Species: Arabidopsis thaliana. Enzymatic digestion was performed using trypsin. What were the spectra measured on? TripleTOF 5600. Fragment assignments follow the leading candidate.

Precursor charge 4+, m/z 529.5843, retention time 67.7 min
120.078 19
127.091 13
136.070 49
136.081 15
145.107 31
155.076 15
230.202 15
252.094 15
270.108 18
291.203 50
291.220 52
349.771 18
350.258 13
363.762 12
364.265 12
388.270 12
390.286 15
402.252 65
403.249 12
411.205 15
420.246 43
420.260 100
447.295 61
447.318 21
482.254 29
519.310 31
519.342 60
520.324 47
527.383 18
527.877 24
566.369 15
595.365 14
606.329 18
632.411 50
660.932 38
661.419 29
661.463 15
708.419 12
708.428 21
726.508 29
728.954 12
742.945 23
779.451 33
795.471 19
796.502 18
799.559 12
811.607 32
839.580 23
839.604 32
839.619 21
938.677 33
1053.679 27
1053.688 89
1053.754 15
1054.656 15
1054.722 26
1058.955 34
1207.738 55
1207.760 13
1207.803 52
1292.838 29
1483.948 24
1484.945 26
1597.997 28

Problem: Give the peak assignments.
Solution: y1 at 291.220, y2 at 420.260, y4 at 632.411, y5 at 795.471, b4 at 726.508, b4^2 at 363.762, b5 at 839.604, b6 at 938.677, b7 at 1053.688, b9 at 1207.760, b10^2 at 660.932, b11 at 1483.948, y2-18 at 402.252, a1 at 230.202, a5 at 811.607, int DPG at 270.108, b11 M+1 at 1484.945

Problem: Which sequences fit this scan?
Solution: (+144.10)-LK(+144.10)PVIVDPGLYLVEK(+144.10) 99%

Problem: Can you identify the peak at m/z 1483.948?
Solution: Identity of m/z 1483.948: b11 - the first 11 residues (LKPVIVDPGLY), charge 1+.